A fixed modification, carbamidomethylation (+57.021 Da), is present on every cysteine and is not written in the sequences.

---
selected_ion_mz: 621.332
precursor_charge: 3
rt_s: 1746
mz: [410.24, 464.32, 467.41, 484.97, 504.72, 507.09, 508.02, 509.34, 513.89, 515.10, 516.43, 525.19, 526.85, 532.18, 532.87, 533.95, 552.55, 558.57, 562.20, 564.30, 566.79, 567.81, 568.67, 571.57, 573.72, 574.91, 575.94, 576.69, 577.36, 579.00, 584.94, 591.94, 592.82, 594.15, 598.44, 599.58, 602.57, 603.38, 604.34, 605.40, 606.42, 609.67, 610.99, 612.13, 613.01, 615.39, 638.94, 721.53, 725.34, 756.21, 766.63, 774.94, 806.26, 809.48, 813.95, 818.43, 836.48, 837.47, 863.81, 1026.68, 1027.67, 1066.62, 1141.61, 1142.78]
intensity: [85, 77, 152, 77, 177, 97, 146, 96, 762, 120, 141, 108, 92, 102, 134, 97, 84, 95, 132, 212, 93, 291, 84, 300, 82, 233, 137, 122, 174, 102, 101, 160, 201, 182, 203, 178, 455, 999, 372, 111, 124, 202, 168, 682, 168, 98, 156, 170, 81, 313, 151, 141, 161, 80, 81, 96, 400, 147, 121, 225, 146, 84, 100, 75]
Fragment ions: {"b4": 410.24, "b9^2": 467.41, "y13^3": 484.97, "y9^2": 513.89, "y10^2": 571.57, "y11-H2O^2": 612.13, "b7": 721.53, "y7": 766.63, "y15^2": 806.26, "b8": 836.48, "b8 13C": 837.47, "y9": 1026.68, "y9 13C": 1027.67, "y10": 1141.61, "y10 13C": 1142.78}
Best hit: HNTGLVVDPYFSGTKVK
ID confidence: 0.90
Mods: none
Elemental formula: C85H132N22O25
Theoretical neutral mass: 1860.9734 Da
Explained intensity: 31%
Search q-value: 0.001
Order not shown by the fragments: H1-N2, T3-G4, L5-V7, F11-K17

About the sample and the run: Proteolysis: trypsin. Fragmentation by CID; spectra measured on LTQ Orbitrap Elite. Fragments were measured at unit resolution, so match them within 0.5 m/z.